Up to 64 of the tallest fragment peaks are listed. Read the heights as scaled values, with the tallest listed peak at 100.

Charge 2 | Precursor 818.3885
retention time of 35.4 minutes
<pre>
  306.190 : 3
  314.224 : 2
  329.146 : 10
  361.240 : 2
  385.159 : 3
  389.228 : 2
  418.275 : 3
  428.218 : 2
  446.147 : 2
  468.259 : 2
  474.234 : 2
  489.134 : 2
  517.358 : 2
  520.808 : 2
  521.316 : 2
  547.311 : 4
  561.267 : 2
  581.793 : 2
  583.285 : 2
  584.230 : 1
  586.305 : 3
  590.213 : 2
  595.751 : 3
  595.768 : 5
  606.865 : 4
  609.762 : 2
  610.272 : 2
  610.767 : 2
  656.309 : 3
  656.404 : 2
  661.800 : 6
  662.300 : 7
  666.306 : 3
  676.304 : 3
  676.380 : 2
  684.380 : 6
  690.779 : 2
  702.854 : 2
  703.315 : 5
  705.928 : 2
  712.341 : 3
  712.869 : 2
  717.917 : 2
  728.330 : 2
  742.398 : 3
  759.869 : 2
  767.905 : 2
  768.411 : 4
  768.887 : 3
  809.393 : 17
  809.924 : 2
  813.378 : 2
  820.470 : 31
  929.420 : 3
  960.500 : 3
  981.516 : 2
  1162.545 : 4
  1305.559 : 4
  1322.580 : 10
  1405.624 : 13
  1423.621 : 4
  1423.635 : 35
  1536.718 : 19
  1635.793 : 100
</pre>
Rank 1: VLTC(cam)SDFEHEIASK - 99%
Modifications: carbamidomethylation on C4 | Error: +0.9 ppm | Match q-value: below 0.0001
Peak annotations:
<pre>
  306.190 : 3 <?>
  314.224 : 2 <?>
  329.146 : 10 <?>
  361.240 : 2 <?>
  385.159 : 3 <?>
  389.228 : 2 <?>
  418.275 : 3 <y4>
  428.218 : 2 <?>
  446.147 : 2 <?>
  468.259 : 2 <?>
  474.234 : 2 <b4>
  489.134 : 2 <?>
  517.358 : 2 <?>
  520.808 : 2 <?>
  521.316 : 2 <?>
  547.311 : 4 <y5>
  561.267 : 2 <b5>
  581.793 : 2 <?>
  583.285 : 2 <?>
  584.230 : 1 <?>
  586.305 : 3 <?>
  590.213 : 2 <?>
  595.751 : 3 <?>
  595.768 : 5 <?>
  606.865 : 4 <?>
  609.762 : 2 <b10++>
  610.272 : 2 <?>
  610.767 : 2 <?>
  656.309 : 3 <?>
  656.404 : 2 <?>
  661.800 : 6 <y11++>
  662.300 : 7 <y11++ iso1>
  666.306 : 3 <b11++>
  676.304 : 3 <b6>
  676.380 : 2 <?>
  684.380 : 6 <y6>
  690.779 : 2 <?>
  702.854 : 2 <?>
  703.315 : 5 <y12-H2O++>
  705.928 : 2 <?>
  712.341 : 3 <?>
  712.869 : 2 <?>
  717.917 : 2 <?>
  728.330 : 2 <?>
  742.398 : 3 <?>
  759.869 : 2 <y13-H2O++>
  767.905 : 2 <?>
  768.411 : 4 <?>
  768.887 : 3 <?>
  809.393 : 17 <precursor-H2O++>
  809.924 : 2 <?>
  813.378 : 2 <?>
  820.470 : 31 <?>
  929.420 : 3 <?>
  960.500 : 3 <y8>
  981.516 : 2 <?>
  1162.545 : 4 <y10>
  1305.559 : 4 <y11-NH3>
  1322.580 : 10 <y11>
  1405.624 : 13 <y12-H2O>
  1423.621 : 4 <y12>
  1423.635 : 35 <?>
  1536.718 : 19 <y13>
  1635.793 : 100 <?>
</pre>

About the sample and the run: Sample organism: Arabidopsis thaliana. Recorded for this sample: material: seedlings; time: 10 days; extract: anti-GFP immunoprecipitation. The protease used was trypsin. Instrument: timsTOF Pro, CID.